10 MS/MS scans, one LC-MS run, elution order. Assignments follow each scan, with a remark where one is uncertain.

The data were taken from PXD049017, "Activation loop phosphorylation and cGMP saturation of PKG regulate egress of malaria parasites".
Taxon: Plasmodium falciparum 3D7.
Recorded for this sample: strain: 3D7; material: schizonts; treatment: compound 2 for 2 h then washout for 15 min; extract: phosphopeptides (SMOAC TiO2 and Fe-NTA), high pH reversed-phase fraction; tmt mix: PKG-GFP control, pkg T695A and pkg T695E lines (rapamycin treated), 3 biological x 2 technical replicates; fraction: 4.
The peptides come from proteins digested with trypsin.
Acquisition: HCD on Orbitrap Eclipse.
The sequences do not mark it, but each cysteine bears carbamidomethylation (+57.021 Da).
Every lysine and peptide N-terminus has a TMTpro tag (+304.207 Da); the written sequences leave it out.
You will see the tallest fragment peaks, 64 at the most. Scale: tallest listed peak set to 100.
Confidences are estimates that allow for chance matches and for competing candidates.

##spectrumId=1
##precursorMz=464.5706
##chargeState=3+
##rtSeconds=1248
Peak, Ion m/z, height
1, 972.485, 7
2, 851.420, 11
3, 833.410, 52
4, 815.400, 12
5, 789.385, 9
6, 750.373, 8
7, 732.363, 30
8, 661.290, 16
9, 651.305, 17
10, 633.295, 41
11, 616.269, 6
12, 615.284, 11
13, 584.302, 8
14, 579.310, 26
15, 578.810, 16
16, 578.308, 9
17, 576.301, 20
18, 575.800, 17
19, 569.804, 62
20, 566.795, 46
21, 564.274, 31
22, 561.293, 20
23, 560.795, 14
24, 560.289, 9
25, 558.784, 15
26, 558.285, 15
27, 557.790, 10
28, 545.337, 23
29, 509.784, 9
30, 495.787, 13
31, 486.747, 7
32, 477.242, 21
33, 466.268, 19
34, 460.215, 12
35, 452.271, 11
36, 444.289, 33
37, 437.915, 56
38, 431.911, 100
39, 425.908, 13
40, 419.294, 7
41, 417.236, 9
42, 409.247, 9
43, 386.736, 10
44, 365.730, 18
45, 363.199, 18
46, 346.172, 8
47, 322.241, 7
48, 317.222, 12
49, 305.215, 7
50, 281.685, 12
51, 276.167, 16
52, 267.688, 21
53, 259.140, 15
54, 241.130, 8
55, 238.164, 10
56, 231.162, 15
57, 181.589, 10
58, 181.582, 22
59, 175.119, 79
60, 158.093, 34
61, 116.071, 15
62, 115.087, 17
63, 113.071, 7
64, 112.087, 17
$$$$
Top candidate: RTVS[+79.9663]SNSTR
Conf.: 95%
Chemical formula: C46[13C]7H96N17[15N]2O22P
Matched intensity: 47%
Fragment matches: imm. R-17 at 112.087, y1-17 at 158.093, y1 at 175.119, b1(2+) at 231.162, y2-17 at 259.140, y2 at 276.167, b2(2+) at 281.685, whole tag at 305.215, y3-17 at 346.172, y3 at 363.199, b4-98(2+) at 365.730, b5-98(2+) at 409.247, p-98(3+) at 431.911, y4-17 at 460.215, b6-98(2+) at 466.268, y4 at 477.242, b7-98(2+) at 509.784, b2-17 at 545.337, y5 at 564.274, y6-98 at 633.295, y7-98 at 732.363, y8-98 at 833.410

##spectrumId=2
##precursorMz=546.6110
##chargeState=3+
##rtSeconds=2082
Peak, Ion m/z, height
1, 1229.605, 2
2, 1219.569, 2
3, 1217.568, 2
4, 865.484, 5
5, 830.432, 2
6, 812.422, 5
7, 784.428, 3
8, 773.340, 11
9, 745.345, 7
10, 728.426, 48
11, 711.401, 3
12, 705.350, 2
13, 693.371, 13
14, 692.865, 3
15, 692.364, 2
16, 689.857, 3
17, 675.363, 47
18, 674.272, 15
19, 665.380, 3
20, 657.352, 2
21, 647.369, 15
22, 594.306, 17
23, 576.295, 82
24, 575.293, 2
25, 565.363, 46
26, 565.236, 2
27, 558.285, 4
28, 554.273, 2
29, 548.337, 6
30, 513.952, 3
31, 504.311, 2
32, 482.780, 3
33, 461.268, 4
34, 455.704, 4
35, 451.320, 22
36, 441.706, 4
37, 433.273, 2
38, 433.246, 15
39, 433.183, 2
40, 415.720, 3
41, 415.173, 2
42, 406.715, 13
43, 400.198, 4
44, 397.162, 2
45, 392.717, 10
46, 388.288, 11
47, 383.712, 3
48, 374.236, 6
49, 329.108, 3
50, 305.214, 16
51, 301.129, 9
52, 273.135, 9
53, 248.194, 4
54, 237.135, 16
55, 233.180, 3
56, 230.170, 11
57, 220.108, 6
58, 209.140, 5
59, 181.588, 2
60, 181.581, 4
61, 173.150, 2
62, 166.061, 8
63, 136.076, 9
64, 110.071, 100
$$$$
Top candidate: S[+79.9663]SDVHYNK
Conf.: 80%
Other possibilities: SS[+79.9663]DVHYNK, 20%
The site of the modification is ambiguous.
Fragment matches, assuming the first: imm. H at 110.071, imm. Y at 136.076, int. VH-28 at 209.140, int. VH at 237.135, int. HY-28 at 273.135, int. HY at 301.129, whole tag at 305.214, int. VHY at 400.198, b5-98(2+) at 406.715, int. HYN at 415.173, y4(2+) at 433.246, y1 at 451.320, b5(2+) at 455.704, b2-98 at 461.268, y5(2+) at 482.780, p-98(3+) at 513.952, y2-17 at 548.337, y2 at 565.363, y7-17(2+) at 575.293, b3-98 at 576.295, b3 at 674.272, b4-98 at 675.363, y3-17 at 711.401, y3 at 728.426, a4 at 745.345, b4 at 773.340, b5-98 at 812.422, y4 at 865.484

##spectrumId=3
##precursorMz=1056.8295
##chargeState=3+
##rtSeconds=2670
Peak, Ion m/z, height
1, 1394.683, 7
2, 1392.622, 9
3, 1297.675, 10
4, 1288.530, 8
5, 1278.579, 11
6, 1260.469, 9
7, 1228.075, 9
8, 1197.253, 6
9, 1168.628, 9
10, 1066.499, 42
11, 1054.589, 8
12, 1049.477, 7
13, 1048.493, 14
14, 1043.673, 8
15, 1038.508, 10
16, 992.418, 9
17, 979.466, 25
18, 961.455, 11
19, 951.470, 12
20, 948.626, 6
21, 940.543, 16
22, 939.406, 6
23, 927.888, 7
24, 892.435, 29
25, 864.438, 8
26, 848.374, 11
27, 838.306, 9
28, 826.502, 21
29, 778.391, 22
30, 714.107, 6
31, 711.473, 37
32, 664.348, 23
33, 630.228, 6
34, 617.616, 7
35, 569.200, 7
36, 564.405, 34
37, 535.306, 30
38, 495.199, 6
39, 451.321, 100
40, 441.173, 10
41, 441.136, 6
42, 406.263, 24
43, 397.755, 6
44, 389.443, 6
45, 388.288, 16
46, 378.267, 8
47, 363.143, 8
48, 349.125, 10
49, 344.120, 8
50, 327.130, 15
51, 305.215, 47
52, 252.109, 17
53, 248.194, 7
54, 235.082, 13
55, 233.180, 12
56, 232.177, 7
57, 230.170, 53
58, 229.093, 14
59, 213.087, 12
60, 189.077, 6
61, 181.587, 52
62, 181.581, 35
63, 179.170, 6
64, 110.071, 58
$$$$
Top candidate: TEENNSSPDNNNHNENNNDFIK
Conf.: 99%
Chemical formula: C117[13C]14H200N36[15N]4O51
Matched intensity: 68%
Fragment matches: imm. H at 110.071, int. PD at 213.087, int. NN at 229.093, int. NH at 252.109, whole tag at 305.215, int. PDN at 327.130, int. DNN at 344.120, a1 at 378.267, b1 at 406.263, int. PDNN at 441.173, y1 at 451.321, int. NHNE at 495.199, b2 at 535.306, y2 at 564.405, b3 at 664.348, y3 at 711.473, b4 at 778.391, y4 at 826.502, a5 at 864.438, b5 at 892.435, b14-17(2+) at 927.888, y5 at 940.543, a6 at 951.470, b6-18 at 961.455, b6 at 979.466, b15-17(2+) at 992.418, a7 at 1038.508, b7-18 at 1048.493, b7-17 at 1049.477, y6 at 1054.589, b7 at 1066.499, y7 at 1168.628, b9 at 1278.579, y8 at 1297.675, b10 at 1392.622, y9-17 at 1394.683

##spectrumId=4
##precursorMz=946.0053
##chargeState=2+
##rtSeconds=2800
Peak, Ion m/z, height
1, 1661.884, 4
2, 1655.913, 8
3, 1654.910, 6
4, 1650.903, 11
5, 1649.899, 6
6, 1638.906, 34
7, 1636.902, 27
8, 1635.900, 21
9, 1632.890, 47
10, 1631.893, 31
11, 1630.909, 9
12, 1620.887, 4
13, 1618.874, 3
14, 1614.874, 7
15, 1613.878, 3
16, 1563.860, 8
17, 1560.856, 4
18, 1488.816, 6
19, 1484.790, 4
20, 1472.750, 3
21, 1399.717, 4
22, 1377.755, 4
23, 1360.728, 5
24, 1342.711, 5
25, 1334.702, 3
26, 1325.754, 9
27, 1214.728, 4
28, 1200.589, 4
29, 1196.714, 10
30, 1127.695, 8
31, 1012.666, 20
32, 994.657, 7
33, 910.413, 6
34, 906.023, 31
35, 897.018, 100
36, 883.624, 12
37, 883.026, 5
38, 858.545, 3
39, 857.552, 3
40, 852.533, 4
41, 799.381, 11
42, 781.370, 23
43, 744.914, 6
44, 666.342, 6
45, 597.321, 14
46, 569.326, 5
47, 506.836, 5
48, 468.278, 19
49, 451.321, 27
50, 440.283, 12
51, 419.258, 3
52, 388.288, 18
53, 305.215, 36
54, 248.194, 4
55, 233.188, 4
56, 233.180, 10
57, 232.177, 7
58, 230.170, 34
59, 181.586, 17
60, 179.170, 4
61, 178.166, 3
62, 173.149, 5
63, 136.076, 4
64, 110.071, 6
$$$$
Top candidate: YES[+79.9663]DEKK
Conf.: 99%
Chemical formula: C62[13C]21H135N12[15N]6O28P
Matched intensity: 42%
Fragment matches: imm. Y at 136.076, whole tag at 305.215, a1 at 440.283, y1 at 451.321, b1 at 468.278, a2 at 569.326, b2 at 597.321, b3-98 at 666.342, b4-98 at 781.370, y2 at 883.624, p-98(2+) at 897.018, b5-98 at 910.413, y3-18 at 994.657, y3 at 1012.666, y4 at 1127.695, y5-98 at 1196.714, y6-98 at 1325.754, b6-98 at 1342.711

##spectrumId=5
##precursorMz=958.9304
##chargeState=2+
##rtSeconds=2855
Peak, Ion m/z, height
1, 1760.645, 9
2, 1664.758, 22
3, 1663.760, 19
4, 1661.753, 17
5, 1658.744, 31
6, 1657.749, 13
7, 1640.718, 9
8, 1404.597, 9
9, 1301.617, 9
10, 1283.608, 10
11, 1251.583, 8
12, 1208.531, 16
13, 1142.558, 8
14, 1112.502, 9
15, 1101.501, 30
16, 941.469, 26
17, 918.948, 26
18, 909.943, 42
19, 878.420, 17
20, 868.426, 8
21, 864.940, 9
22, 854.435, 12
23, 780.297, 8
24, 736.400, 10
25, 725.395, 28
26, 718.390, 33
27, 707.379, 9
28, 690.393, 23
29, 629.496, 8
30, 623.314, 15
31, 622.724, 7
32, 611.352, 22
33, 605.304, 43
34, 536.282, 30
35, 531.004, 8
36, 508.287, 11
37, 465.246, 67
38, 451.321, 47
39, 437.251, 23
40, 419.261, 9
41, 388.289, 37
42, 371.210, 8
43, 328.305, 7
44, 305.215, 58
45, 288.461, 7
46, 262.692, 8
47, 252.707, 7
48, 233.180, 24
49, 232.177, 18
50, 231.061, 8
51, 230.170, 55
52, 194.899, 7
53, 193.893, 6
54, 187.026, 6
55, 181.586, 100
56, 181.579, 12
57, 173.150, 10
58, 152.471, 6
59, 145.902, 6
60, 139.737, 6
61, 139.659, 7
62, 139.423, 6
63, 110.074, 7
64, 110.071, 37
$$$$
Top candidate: CAS[+79.9663]ICSENCK
Conf.: 98%
Chemical formula: C61[13C]14H128N17[15N]4O28PS3
Matched intensity: 43%
Fragment matches: whole tag at 305.215, a1 at 437.251, y1 at 451.321, b1 at 465.246, a2 at 508.287, b2 at 536.282, b3-98 at 605.304, y2 at 611.352, y3-18 at 707.379, b4-98 at 718.390, y3 at 725.395, y4 at 854.435, b5-98 at 878.420, p-98(2+) at 909.943, y5 at 941.469, y6 at 1101.501, b8-98 at 1208.531, y8-98 at 1283.608

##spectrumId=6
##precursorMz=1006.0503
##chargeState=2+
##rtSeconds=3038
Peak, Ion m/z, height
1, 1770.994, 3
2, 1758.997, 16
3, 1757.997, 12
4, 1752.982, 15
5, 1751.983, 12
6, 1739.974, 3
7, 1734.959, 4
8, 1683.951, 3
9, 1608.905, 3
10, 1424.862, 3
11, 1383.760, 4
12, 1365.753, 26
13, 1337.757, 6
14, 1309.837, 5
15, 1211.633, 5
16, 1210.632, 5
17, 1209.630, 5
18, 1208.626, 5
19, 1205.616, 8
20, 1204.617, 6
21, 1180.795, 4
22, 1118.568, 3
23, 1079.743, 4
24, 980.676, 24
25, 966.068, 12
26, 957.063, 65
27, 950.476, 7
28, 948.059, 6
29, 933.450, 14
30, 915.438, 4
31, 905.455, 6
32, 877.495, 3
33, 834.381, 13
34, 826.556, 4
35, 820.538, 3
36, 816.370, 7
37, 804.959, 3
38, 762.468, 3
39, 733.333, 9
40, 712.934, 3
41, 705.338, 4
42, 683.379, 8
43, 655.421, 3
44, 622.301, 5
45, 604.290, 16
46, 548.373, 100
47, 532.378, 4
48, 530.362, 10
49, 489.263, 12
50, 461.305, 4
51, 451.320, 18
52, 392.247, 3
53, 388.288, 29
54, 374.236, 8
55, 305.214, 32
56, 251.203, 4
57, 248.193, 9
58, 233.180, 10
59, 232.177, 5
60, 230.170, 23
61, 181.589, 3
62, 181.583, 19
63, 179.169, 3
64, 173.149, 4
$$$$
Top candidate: S[+79.9663]DDETVKPK
Conf.: 99%
Chemical formula: C66[13C]21H147N14[15N]6O30P
Matched intensity: 55%
Fragment matches: whole tag at 305.214, y1 at 451.320, b2-98 at 489.263, y2-18 at 530.362, int. VK at 532.378, y2 at 548.373, b3-98 at 604.290, y6(2+) at 655.421, b7-98(2+) at 683.379, y7(2+) at 712.934, b4-98 at 733.333, int. ETVK at 762.468, b5-98 at 834.381, b6-98 at 933.450, p-98(2+) at 957.063, y3 at 980.676, y4 at 1079.743, y5 at 1180.795, y6 at 1309.837, b7-98 at 1365.753, y7 at 1424.862

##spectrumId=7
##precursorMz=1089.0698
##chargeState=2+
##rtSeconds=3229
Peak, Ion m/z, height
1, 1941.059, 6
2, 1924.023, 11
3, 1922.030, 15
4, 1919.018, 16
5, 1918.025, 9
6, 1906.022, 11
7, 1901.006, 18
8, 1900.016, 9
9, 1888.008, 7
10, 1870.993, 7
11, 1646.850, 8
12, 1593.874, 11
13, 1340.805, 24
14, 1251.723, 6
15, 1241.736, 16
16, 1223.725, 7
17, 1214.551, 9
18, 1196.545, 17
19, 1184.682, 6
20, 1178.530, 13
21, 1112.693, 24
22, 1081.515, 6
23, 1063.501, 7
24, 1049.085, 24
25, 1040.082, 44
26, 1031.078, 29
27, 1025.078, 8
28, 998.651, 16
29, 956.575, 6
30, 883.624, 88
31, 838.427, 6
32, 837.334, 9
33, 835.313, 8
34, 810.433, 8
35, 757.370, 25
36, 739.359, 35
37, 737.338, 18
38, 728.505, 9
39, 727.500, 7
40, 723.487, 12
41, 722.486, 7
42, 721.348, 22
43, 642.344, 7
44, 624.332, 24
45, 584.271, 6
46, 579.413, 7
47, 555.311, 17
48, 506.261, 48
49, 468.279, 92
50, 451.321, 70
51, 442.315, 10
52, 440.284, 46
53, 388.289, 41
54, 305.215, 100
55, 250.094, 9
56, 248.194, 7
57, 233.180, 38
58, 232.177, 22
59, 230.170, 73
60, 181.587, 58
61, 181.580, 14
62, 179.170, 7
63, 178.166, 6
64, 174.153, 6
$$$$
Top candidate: YSS[+79.9663]DVENDKK
Conf.: 98%
Chemical formula: C73[13C]21H153N16[15N]6O33P
Matched intensity: 47%
Fragment matches: whole tag at 305.215, a1 at 440.284, y1 at 451.321, b1 at 468.279, b2 at 555.311, b3-98 at 624.332, b4-98 at 739.359, b4 at 837.334, b5-98 at 838.427, y2 at 883.624, y3 at 998.651, p-98(2+) at 1040.082, b7-98 at 1081.515, y4 at 1112.693, b8-98 at 1196.545, y5-18 at 1223.725, y5 at 1241.736, y6 at 1340.805

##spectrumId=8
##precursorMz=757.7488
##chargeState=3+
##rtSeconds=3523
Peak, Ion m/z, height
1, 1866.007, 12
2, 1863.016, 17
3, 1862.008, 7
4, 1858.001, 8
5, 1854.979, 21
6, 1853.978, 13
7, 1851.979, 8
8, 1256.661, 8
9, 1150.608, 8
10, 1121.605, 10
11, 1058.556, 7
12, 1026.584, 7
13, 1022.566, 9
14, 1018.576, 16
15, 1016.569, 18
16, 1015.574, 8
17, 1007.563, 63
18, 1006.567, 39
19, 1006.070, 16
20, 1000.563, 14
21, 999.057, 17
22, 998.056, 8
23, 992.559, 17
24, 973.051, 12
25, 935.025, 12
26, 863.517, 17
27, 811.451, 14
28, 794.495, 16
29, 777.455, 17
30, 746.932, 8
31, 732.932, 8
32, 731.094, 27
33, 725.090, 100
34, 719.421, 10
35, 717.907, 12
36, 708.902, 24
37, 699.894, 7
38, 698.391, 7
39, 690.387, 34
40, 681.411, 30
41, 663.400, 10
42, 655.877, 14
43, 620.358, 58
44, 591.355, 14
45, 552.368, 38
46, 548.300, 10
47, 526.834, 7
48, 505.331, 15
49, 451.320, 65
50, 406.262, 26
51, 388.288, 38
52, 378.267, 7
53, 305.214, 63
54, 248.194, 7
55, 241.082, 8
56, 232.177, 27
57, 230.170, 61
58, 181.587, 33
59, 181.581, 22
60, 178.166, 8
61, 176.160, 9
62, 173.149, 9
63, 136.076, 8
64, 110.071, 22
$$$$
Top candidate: TVDKEES[+79.9663]IETK
Conf.: 99%
Chemical formula: C77[13C]21H167N16[15N]6O35P
Matched intensity: 44%
Fragment matches: whole tag at 305.214, a1 at 378.267, b1 at 406.262, y1 at 451.320, b2 at 505.331, b4(2+) at 526.834, y2 at 552.368, b5(2+) at 591.355, b3 at 620.358, b6(2+) at 655.877, y3-18 at 663.400, y3 at 681.411, b7-98(2+) at 690.387, p-98(3+) at 725.090, b8-98(2+) at 746.932, y4 at 794.495, b9-98(2+) at 811.451, y5-98 at 863.517, y6-98 at 992.559, y7-98 at 1121.605

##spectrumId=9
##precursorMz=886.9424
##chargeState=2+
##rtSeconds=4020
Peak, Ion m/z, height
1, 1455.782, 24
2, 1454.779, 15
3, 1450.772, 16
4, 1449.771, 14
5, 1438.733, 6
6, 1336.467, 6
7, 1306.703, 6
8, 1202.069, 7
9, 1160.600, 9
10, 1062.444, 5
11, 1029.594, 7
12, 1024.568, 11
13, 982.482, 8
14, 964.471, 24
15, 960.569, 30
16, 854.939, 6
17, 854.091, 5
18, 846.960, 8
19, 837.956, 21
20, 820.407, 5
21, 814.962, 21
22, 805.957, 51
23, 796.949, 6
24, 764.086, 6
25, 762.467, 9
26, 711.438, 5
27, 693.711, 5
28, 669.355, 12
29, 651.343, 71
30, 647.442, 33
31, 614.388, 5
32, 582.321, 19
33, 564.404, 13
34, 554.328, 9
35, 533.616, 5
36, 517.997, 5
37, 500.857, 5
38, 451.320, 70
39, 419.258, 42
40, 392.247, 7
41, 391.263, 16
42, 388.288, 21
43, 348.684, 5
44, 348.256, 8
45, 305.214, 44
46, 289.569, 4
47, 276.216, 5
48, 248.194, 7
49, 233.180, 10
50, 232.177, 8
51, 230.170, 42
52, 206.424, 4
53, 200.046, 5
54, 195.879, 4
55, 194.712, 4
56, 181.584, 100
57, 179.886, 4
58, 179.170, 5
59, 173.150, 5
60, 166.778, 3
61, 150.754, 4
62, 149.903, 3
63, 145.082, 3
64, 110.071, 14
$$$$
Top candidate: NYS[+79.9663]PTDM[+15.9949]IK
Conf.: 95%
Chemical formula: C62[13C]14H124N13[15N]4O26PS
Matched intensity: 45%
Fragment matches: whole tag at 305.214, a1 at 391.263, b1 at 419.258, y1 at 451.320, a2 at 554.328, y2 at 564.404, b2 at 582.321, y3-64 at 647.442, b3-98 at 651.343, y3 at 711.438, y4-64 at 762.467, p-98(2+) at 837.956, p-64(2+) at 854.939, y6-64 at 960.569, b6-98 at 964.471, y6 at 1024.568, b6 at 1062.444

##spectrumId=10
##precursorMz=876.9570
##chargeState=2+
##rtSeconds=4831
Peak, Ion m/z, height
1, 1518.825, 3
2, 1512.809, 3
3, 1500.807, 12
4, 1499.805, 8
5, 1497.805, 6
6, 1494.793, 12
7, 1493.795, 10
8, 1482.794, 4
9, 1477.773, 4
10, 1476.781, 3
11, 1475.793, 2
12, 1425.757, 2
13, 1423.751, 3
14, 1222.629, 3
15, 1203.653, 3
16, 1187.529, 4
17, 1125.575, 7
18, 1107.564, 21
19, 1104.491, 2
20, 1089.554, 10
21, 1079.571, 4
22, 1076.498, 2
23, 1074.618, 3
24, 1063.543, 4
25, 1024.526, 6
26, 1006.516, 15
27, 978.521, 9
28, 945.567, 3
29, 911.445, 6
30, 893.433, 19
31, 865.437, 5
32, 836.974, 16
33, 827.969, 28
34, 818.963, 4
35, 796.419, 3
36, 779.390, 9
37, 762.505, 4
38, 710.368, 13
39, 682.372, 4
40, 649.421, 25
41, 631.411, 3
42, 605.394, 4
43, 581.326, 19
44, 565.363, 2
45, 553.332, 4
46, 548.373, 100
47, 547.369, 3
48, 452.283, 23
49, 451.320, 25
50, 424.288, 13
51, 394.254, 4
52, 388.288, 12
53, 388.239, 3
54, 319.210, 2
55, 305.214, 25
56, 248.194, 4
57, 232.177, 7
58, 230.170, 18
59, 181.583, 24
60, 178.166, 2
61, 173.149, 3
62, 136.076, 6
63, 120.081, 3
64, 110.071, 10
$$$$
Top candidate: FEES[+79.9663]NITPK
Conf.: 99%
Chemical formula: C63[13C]14H124N13[15N]4O26P
Matched intensity: 59%
Fragment matches: imm. F at 120.081, whole tag at 305.214, a1 at 424.288, y1 at 451.320, b1 at 452.283, y2 at 548.373, a2 at 553.332, b2 at 581.326, y3-18 at 631.411, y3 at 649.421, a3 at 682.372, b3 at 710.368, y4 at 762.505, b4-98 at 779.390, p-98(2+) at 827.969, b5-98 at 893.433, y6-98 at 945.567, b6-98 at 1006.516, y7-98 at 1074.618, a6 at 1076.498, b6 at 1104.491, b7-98 at 1107.564, b7-18 at 1187.529, y8-98 at 1203.653